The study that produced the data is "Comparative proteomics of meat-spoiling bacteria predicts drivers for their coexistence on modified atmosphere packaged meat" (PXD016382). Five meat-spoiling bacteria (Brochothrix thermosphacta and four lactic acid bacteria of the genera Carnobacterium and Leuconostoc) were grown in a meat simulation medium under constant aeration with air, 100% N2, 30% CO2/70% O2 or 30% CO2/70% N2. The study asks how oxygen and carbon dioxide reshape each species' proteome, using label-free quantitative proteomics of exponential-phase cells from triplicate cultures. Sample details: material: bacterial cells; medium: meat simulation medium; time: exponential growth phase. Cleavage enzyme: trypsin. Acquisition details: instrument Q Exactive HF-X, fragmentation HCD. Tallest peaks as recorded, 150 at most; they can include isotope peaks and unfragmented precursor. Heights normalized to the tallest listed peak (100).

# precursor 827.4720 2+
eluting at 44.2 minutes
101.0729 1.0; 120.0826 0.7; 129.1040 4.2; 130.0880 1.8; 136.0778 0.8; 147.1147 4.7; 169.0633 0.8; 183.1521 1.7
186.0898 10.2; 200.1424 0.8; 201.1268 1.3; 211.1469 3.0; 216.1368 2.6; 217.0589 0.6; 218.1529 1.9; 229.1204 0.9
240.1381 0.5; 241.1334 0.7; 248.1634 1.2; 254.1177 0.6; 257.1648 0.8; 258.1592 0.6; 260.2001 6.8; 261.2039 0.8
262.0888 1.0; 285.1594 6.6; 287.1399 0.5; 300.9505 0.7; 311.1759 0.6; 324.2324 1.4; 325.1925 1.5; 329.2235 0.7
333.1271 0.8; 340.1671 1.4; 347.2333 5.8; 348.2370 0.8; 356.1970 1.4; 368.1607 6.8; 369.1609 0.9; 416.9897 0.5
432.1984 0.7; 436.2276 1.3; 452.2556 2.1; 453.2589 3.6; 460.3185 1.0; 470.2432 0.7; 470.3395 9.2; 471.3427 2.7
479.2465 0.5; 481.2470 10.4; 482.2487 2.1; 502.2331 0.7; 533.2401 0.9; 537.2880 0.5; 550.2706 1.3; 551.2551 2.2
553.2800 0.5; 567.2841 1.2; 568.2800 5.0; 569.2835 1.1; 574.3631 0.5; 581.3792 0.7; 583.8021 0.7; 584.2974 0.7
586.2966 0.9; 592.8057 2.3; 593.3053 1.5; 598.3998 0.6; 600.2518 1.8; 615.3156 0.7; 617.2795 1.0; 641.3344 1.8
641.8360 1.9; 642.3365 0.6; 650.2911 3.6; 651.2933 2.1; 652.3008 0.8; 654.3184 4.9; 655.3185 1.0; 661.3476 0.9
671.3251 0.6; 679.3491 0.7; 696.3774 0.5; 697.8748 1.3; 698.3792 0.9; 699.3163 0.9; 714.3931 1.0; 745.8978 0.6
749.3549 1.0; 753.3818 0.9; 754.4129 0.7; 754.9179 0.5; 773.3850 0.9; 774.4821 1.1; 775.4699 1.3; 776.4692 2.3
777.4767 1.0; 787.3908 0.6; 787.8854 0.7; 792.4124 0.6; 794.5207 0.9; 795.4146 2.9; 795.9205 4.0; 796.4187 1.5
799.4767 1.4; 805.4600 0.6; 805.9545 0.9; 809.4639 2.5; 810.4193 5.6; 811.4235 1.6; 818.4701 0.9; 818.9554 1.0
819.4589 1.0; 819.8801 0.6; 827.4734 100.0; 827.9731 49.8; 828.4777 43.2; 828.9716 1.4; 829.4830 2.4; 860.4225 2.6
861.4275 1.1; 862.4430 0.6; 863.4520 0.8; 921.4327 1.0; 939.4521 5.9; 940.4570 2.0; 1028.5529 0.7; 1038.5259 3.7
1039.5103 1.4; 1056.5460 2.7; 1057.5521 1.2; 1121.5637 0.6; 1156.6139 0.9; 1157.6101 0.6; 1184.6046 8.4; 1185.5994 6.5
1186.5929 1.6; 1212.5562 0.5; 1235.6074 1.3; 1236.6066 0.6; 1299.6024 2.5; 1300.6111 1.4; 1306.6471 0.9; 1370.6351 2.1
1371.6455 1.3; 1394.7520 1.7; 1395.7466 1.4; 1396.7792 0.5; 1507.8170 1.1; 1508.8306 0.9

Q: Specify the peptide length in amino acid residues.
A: Number of residues: 15.

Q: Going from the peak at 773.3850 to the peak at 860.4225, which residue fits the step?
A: Measured gap 87.0375 versus residue mass 87.0320: a match to serine (S).

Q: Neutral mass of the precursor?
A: 1652.929 Da [(m/z − 1.00728) × 2].

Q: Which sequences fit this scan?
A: TRDELGTSPVQPLIK
Match probability: 99%
Other possibilities: -

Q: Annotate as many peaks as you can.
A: imm(Q) at 101.0729, y(1)-H2O at 129.1040, y(1)-NH3 at 130.0880, y(1) at 147.1147, b(2)-NH3 at 241.1334, b(2) at 258.1592, y(2) at 260.2001, y(2) isotope at 261.2039, PLI internal at 324.2324, PVQ internal at 325.1925, y(4) at 470.3395, y(4) isotope at 471.3427, b(9) 2+ at 479.2465, b(4) at 502.2331, y(5)-NH3 at 581.3792, b(11)-H2O 2+ at 583.8021, b(11) 2+ at 592.8057, b(11) 2+ isotope at 593.3053, y(5) at 598.3998, b(5) at 615.3156, b(12) 2+ at 641.3344, b(12) 2+ isotope at 641.8360, b(12) 2+ 2nd isotope at 642.3365, b(13) 2+ at 697.8748, b(13) 2+ isotope at 698.3792, b(14)-NH3 2+ at 745.8978, b(14) 2+ at 754.4129, b(14) 2+ isotope at 754.9179, b(7) at 773.3850, y(7) at 794.5207, parent-H2O 2+ at 818.4701, parent-NH3 2+ at 818.9554, parent-NH3 2+ isotope at 819.4589, parent 2+ at 827.4734, parent 2+ isotope at 827.9731, parent 2+ 2nd isotope at 828.4777, b(8) at 860.4225, b(8) isotope at 861.4275, a(10) at 1028.5529, b(10)-H2O at 1038.5259, b(10)-NH3 at 1039.5103, b(10) at 1056.5460, b(10) isotope at 1057.5521, a(11) at 1156.6139, a(11) isotope at 1157.6101, b(11) at 1184.6046, b(11) isotope at 1185.5994, b(11) 2nd isotope at 1186.5929, b(13) at 1394.7520, b(13) isotope at 1395.7466, y(13) at 1396.7792, b(14) at 1507.8170, b(14) isotope at 1508.8306
Probable co-eluting peptide: TANYNNILVPM(ox)DGSK, 2+, precursor 826.91. Ions: b(3) at 287.1399, y(6) at 650.2911, y(7) at 749.3549, y(8) at 862.4430